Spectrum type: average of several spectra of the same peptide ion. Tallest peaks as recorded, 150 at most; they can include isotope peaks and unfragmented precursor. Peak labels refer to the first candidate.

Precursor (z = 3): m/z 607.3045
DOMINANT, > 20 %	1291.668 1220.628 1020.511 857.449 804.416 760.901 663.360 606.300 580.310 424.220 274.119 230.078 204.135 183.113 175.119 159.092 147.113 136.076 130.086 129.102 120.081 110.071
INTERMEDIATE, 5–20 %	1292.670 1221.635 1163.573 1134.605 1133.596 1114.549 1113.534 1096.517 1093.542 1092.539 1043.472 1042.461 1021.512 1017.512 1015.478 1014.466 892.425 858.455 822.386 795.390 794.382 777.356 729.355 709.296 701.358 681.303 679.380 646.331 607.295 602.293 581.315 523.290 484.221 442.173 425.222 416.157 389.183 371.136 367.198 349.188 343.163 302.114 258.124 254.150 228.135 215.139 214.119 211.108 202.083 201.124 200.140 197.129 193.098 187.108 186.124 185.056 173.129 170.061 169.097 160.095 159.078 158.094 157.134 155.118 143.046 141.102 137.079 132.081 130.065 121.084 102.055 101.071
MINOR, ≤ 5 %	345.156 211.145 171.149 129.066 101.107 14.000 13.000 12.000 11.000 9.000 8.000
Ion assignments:
147.113,y1 +K
204.135,y2 +G
367.198,y3 +Y
424.220,y4 +G
523.290,y5 +V
580.310,y6 +G
679.380,y7 +V
228.135,b2 +IN
709.296,b6
1042.461,b9 +IYG
129.102,y1-H2O
130.086,y1-NH3
186.124,y2-H2O
187.108,y2-NH3
349.188,y3-H2O
211.108,b2-NH3
200.140,a2
681.303,a6
1014.466,a9
214.119,GVG internal
345.156,WAS internal
101.107,immonium K
136.076,immonium Y
159.092,immonium W
137.079,immonium Y isotope
160.095,immonium W isotope
425.222,y4 isotope
581.315,y6 isotope
1015.478,a9 isotope
1043.472,b9 isotope
Likeliest peptide: INDWASIYGVVGVGYGK with a sodium ion in place of a proton (+21.982 Da) (unlocalised)
How sure: high
Protein: Outer membrane protein X (ompX, P0A917)

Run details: Sample origin: Escherichia coli. The spectra were recorded with HCD fragmentation.